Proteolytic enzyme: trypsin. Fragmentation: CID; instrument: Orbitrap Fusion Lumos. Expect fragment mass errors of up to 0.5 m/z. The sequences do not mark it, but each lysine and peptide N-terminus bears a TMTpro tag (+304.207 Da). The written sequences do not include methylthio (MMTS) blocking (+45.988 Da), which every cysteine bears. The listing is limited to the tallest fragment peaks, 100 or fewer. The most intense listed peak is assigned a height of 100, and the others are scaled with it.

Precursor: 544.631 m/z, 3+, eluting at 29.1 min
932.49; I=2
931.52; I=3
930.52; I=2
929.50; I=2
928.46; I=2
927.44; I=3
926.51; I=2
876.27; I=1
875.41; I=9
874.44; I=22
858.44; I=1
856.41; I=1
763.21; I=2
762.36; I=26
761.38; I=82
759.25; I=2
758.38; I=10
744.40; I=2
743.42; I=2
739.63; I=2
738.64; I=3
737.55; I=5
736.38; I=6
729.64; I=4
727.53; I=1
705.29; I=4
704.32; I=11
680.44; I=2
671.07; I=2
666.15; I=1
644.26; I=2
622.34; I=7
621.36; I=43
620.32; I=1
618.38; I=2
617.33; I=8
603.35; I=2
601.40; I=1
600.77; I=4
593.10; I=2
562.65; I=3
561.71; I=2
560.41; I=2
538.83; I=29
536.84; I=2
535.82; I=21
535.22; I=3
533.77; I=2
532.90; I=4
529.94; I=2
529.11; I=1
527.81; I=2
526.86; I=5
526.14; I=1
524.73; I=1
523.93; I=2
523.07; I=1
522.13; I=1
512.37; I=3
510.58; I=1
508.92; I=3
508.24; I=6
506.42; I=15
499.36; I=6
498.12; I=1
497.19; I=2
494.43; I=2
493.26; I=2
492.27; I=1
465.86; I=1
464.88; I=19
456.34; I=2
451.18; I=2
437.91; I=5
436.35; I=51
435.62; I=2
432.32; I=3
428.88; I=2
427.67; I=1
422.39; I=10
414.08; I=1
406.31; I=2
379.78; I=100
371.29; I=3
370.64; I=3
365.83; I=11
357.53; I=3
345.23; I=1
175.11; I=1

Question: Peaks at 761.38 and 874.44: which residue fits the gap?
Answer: Between the peaks lies a gap of 113.06, matching leucine or isoleucine (L/I), for which the residue mass is 113.08.

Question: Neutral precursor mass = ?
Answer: Using (m/z − 1.00728) × 3, the mass is 1630.871 Da.

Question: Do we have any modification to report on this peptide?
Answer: None to report.

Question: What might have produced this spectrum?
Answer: {"TSQHLGSGQSAVR": 0.99}

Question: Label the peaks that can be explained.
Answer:
mz,ion
379.78,b4(2+)
432.32,y4
436.35,b5(2+)
437.91,y9(2+)
464.88,b6(2+)
493.26,b2
506.42,y10(2+)
508.24,b7(2+)
538.83,precursor-18(3+)
600.77,b9(2+)
617.33,y6
618.38,y6 iso1
621.36,b3
622.34,b3 iso1
704.32,y7
705.29,y7 iso1
758.38,b4
759.25,b4 iso1
761.38,y8
762.36,y8 iso1
874.44,y9
875.41,y9 iso1